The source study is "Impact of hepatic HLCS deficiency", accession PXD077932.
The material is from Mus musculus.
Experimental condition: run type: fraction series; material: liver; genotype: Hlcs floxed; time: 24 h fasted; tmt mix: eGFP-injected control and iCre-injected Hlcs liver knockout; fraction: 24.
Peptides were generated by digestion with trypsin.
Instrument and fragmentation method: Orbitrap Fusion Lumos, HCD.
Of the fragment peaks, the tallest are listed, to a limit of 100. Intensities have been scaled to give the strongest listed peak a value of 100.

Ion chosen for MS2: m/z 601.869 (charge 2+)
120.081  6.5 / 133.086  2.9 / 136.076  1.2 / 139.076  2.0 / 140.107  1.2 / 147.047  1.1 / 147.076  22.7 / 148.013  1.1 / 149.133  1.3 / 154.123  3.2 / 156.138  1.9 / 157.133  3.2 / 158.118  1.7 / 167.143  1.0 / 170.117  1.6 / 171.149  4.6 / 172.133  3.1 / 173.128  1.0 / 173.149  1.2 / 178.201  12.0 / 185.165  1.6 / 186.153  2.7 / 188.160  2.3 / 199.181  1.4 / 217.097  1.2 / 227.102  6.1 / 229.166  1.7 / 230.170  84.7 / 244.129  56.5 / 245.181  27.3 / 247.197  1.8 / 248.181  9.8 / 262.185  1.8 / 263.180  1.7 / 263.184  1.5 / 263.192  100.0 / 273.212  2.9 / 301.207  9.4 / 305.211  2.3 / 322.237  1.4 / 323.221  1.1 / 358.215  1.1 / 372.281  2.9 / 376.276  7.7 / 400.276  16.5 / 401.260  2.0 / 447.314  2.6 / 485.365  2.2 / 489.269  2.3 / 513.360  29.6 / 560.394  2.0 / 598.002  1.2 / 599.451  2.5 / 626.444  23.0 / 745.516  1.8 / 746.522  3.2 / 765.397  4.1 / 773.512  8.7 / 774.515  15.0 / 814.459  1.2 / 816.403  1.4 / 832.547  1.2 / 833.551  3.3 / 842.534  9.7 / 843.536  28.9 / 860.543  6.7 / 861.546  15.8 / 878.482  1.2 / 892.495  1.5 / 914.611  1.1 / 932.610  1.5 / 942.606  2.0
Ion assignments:
| m/z | ion |
|---|---|
| 147.076 | y1+ |
| 244.129 | y2+ |
| 301.207 | b1+ |
| 400.276 | b2+ |
| 513.360 | b3+ |
| 626.444 | b4+ |
| 773.512 | b5+ |
| 860.543 | b6+ |
| 227.102 | y2-NH3+ |
| 842.534 | b6-H2O+ |
| 273.212 | a1+ |
| 372.281 | a2+ |
| 485.365 | a3+ |
| 745.516 | a5+ |
| 832.547 | a6+ |
| 120.081 | Imm-F |
| 230.170 | whole tag |
Proposed sequence: (+229.16)-AVLLFSVPQ, probability 99%
Chemical formula: C55[13C]4H96N11[15N]O14
Intensity explained: 49%
Source protein: Cytosolic endo-beta-N-acetylglucosaminidase (Engase, Q8BX80)
Residues: 726-734
Protein's organism: Mus musculus
Precursor neutral mass: 1201.723 Da